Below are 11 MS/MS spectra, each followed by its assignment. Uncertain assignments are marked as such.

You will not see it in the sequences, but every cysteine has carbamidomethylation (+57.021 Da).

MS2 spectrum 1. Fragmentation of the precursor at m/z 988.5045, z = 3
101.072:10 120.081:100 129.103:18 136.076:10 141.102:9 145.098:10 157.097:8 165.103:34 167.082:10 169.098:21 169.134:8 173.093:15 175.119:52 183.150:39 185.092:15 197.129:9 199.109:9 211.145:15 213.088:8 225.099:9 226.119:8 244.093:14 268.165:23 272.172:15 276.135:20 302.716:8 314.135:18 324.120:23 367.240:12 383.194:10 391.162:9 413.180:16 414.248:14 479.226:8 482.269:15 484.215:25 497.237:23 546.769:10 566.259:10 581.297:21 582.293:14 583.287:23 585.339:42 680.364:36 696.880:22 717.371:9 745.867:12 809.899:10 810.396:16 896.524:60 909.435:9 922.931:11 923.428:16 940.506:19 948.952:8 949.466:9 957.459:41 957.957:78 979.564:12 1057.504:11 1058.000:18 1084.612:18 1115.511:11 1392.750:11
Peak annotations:
175.119  y1
185.092  a2
213.088  b2
268.165  int. PAV
314.135  b3
413.180  int. PSNN
484.215  int. PSNNA
581.297  b6
583.287  int. PSNNAV
585.339  y5
680.364  b7
696.880  y14-H3PO4^2
745.867  y14^2
896.524  y8
979.564  y9-H3PO4
1392.750  y14-H3PO4
Likeliest peptide: DPTPAVVPSNNAVPIPSGTAT(ph)PTLPVVDR isolated at M+1 (strong)

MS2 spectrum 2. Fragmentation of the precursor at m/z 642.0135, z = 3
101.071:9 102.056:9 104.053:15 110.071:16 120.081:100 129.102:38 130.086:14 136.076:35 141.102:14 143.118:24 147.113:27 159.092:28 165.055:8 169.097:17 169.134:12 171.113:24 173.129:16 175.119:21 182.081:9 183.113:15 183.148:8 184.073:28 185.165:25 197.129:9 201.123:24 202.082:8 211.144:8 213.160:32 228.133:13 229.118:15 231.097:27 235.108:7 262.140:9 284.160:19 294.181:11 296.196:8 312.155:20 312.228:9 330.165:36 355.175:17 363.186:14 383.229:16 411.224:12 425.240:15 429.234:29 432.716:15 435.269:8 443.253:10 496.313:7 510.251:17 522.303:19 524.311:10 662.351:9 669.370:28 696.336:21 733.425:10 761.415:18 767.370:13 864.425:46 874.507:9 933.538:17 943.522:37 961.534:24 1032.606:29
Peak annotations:
101.071  imm. Q
120.081  imm. F
129.102  y1-H2O
130.086  y1-NH3
143.118  a2
147.113  y1
159.092  imm. W
171.113  b2
262.140  y2
284.160  int. SVP
355.175  int. PAW
363.186  y3
432.716  y7^2
510.251  y4
662.351  b6
696.336  y5
733.425  a7
761.415  b7
767.370  y6
864.425  y7
874.507  b8
933.538  a9
943.522  b9-H2O
961.534  b9
Likeliest peptide: VAVQELVLSVPAWFTDK, carrying a sodium ion in place of a proton (+21.982 Da) at an undetermined site (strong)

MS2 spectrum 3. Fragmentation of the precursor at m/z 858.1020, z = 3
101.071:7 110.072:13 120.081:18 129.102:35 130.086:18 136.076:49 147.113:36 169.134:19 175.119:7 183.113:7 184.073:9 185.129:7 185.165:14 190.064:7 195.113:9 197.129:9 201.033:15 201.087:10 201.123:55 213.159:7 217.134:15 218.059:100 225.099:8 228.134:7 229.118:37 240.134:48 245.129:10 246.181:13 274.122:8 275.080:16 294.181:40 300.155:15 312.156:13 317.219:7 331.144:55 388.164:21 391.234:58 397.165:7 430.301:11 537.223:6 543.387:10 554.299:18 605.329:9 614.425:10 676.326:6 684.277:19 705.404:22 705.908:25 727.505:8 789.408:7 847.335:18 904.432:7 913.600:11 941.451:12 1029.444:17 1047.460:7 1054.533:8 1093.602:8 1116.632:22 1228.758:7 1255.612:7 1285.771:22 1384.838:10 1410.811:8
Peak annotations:
101.071  imm. Q
120.081  imm. F
129.102  y1-H2O
130.086  y1-NH3
136.076  imm. Y
147.113  y1
201.123  a2
229.118  b2
294.181  y2
300.155  b3
388.164  int. ICN
391.234  y3
554.299  y4
941.451  y7
1054.533  y8
1255.612  b11
Likeliest peptide: DLAEQNIEKVDYVICNLYPFK isolated at M+1 (strong)

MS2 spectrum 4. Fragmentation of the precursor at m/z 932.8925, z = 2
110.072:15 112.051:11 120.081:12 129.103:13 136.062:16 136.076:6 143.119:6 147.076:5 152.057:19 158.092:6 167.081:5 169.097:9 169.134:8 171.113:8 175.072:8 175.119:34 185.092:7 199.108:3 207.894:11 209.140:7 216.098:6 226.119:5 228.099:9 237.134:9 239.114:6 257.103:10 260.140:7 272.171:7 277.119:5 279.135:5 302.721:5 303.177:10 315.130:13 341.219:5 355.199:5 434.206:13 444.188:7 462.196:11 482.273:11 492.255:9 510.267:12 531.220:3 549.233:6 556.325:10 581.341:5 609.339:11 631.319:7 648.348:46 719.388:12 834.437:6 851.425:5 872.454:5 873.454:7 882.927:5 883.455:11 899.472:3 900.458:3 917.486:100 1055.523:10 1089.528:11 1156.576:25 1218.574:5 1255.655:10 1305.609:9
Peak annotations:
120.081  imm. F
147.076  a2
158.092  y1-NH3
169.097  int. AP
171.113  int. PT-CO
175.072  b2
175.119  y1
199.108  int. PT
228.099  b3-H2O
303.177  y2
315.130  b4-H3PO4
462.196  b5-H3PO4
549.233  b6-H3PO4
631.319  y5-NH3
648.348  y5
719.388  y6
899.472  y8-H2O
900.458  y8-NH3
917.486  y8
1089.528  y10
1218.574  y11
1305.609  y12
Likeliest peptide: SSAS(ph)FSEGDPTAPTFQR (strong); else S(ph)SASFSEGDPTAPTFQR (very weak)

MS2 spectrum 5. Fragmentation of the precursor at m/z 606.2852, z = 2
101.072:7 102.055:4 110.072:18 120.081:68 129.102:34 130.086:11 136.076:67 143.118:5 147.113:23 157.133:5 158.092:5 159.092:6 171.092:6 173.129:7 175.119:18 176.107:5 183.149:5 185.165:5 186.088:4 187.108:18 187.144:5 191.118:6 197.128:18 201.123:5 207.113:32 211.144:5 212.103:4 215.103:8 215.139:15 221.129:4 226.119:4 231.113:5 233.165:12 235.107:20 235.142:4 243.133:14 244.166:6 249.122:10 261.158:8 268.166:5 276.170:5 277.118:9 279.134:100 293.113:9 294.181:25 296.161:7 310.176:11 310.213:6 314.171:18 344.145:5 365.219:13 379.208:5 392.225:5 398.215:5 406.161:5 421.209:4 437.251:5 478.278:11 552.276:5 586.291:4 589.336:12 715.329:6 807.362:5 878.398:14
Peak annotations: no ion series assigned
Likeliest peptide: no confident match

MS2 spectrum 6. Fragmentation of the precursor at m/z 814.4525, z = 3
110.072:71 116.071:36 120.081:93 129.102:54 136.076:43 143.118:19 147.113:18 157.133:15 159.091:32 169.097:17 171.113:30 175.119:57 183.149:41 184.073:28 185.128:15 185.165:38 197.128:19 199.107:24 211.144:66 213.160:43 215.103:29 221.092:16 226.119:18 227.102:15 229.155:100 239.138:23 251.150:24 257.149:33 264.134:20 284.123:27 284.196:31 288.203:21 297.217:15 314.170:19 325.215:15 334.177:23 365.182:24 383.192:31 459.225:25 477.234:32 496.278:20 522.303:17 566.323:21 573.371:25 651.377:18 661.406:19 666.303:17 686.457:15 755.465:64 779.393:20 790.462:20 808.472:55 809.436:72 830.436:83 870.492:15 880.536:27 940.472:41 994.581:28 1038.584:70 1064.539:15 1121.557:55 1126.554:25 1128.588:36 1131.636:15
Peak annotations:
110.072  imm. H
175.119  y1
215.103  b2
566.323  y10^2
573.371  y5
651.377  y12^2
686.457  y6
779.393  b7-H2O
880.536  y8
994.581  y9
1131.636  y10
Likeliest peptide: VDEPIKDILDGIHNGHIALLTR isolated at M+2 (strong)

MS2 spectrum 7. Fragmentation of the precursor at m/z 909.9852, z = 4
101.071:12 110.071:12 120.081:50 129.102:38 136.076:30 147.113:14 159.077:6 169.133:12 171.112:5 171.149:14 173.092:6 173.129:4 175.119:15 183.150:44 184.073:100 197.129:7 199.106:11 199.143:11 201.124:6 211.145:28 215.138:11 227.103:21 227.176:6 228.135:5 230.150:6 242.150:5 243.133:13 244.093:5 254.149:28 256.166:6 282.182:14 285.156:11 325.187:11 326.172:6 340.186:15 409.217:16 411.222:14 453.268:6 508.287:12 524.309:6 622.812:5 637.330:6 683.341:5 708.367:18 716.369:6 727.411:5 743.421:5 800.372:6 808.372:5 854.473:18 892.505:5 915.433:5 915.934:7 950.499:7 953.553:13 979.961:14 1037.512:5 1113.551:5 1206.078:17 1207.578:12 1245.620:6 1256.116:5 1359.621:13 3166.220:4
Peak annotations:
101.071  imm. Q
120.081  imm. F
136.076  imm. Y
159.077  b2
175.119  y1
254.149  b3-H2O
282.182  int. PIA
340.186  int. PEL
409.217  y3
411.222  int. PIAE
453.268  int. PELL
508.287  y4
622.812  y10^2
637.330  y5
708.367  y6
808.372  y13^2
915.433  y15^2
915.934  y15^2 13C
950.499  y8
979.961  y16^2
1113.551  y9
1206.078  y20^2
1359.621  y11
Likeliest peptide: GTIPIAELTTKVPELLETIQQDMYNKAEVSFR isolated at M+2 (strong)

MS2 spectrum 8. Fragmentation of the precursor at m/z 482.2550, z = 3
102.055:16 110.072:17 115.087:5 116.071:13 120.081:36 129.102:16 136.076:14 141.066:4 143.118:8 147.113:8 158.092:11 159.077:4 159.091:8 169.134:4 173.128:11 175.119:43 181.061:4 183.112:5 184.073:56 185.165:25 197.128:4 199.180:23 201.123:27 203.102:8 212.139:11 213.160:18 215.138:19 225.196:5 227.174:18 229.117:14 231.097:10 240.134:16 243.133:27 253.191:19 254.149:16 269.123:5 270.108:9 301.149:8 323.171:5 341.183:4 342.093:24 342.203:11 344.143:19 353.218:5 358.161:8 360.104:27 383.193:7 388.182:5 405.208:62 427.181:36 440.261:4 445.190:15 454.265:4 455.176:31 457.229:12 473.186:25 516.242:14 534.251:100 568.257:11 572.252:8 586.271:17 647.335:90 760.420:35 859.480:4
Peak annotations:
102.055  a1
158.092  y1-NH3
175.119  y1
185.165  int. LV-CO
199.180  int. IL-CO
201.123  int. DI-CO
203.102  int. SE(me)-CO
213.160  int. LV
215.138  int. LE-CO
227.174  int. IL
229.117  int. DI
231.097  int. SE(me)
243.133  int. LE
301.149  y2-NH3
342.093  b3-H2O
342.203  int. DIL
344.143  int. DDI
360.104  b3
388.182  y3-NH3
405.208  y3
445.190  a4
455.176  b4-H2O
457.229  int. DDIL
473.186  b4
516.242  y4-H2O
534.251  y4
568.257  b5-H2O
586.271  b5
647.335  y5
760.420  y6
859.480  y7
Likeliest peptide: EDDILVLLESE(me)R (strong)

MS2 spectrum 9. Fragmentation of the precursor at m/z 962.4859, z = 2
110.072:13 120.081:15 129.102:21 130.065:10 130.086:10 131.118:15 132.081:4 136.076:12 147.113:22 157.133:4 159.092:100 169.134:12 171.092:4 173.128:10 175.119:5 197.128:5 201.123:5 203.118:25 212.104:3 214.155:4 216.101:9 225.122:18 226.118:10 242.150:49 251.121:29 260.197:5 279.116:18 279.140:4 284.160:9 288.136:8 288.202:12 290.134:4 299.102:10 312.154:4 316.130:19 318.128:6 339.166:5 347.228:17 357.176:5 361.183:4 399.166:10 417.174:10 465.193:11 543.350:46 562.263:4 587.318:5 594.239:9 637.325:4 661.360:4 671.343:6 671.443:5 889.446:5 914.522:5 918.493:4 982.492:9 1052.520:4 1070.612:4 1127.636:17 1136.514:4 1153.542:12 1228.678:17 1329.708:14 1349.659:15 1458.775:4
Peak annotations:
120.081  imm. F
129.102  y1-H2O
130.086  y1-NH3
147.113  y1
159.092  imm. W
169.134  int. PV-CO
173.128  int. SL-CO
197.128  int. PV
201.123  int. SL
251.121  a2
260.197  y2
279.116  b2
284.160  int. PVS
288.136  int. WE-CO
290.134  int. MW-CO
316.130  int. WE
318.128  int. MW
347.228  y3
399.166  int. WET-H2O
417.174  int. WET
465.193  b3
543.350  y5
594.239  b4
671.443  y6
914.522  y8
1070.612  y10
1127.636  y11
1228.678  y12
1458.775  y14
Likeliest peptide: FMWETTGGVENKPVSLK isolated at M+1 (very strong)

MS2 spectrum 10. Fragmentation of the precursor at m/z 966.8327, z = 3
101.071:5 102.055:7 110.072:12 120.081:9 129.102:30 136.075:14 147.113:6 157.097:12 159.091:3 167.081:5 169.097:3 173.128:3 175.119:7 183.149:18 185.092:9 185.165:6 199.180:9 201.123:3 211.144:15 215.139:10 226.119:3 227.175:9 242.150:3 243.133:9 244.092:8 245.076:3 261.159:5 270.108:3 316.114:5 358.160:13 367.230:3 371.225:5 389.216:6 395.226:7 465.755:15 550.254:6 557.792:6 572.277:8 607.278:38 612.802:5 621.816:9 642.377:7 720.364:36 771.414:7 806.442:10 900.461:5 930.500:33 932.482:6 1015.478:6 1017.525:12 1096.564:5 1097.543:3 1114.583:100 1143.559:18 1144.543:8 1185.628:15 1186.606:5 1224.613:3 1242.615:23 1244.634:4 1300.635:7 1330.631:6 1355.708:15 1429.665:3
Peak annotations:
101.071  imm. Q
102.055  imm. E
157.097  int. PS-CO
167.081  int. PS-H2O
169.097  int. AP
175.119  y1
183.149  int. PI-CO
185.092  int. PS
199.180  int. II-CO
211.144  int. PI
215.139  int. LE-CO
227.175  int. II
243.133  int. LE
244.092  int. DQ
245.076  int. ED
316.114  int. EDA
358.160  int. IED
371.225  b3
395.226  int. PSPI
465.755  y9^2
550.254  y5
557.792  y11^2
572.277  b10^2
607.278  y6
612.802  b11-H2O^2
621.816  b11^2
642.377  b6
720.364  y7
771.414  b7
900.461  b8
930.500  y9
932.482  b17-NH3^2
1015.478  b9
1017.525  y10
1096.564  y11-H2O
1097.543  y11-NH3
1114.583  y11
1143.559  b10
1185.628  y12
1224.613  b11-H2O
1242.615  b11
1300.635  y13
1355.708  b12
1429.665  y14
Likeliest peptide: KLETGLEEDQVIIEDAPSPIIGSSNSR isolated at M+1 (very strong)

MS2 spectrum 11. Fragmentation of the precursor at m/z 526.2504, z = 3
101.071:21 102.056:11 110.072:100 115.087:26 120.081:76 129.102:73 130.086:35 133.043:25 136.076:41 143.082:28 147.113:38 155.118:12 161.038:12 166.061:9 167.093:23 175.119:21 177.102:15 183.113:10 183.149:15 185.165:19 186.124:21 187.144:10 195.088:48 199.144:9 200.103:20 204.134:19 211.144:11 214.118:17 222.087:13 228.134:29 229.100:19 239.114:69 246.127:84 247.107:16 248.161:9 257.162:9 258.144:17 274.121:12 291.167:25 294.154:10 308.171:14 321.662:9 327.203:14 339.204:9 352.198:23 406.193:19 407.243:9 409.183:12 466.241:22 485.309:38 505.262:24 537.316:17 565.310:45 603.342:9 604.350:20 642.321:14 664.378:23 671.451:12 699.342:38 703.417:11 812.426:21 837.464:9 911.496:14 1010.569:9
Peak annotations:
101.071  imm. Q
102.056  imm. E
110.072  imm. H
129.102  y1-H2O
130.086  y1-NH3
133.043  a1
136.076  imm. Y
147.113  y1
246.127  a2
257.162  y2-H2O
258.144  y2-NH3
274.121  b2
339.204  int. PLQ
485.309  y4
699.342  y11-H2O^2
Likeliest peptide: CLQYEEMHPLQK isolated at M+1 (moderate)

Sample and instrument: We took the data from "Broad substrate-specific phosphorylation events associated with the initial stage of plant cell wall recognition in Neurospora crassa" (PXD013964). Species of origin: Neurospora crassa. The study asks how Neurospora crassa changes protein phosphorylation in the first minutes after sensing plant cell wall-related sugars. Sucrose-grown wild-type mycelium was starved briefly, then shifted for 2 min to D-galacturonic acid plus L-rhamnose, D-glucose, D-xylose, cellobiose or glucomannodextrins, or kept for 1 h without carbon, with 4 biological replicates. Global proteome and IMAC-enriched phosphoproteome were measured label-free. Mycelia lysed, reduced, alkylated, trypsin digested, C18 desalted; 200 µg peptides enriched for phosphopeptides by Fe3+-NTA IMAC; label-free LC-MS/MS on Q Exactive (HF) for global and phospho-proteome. Digestion: trypsin.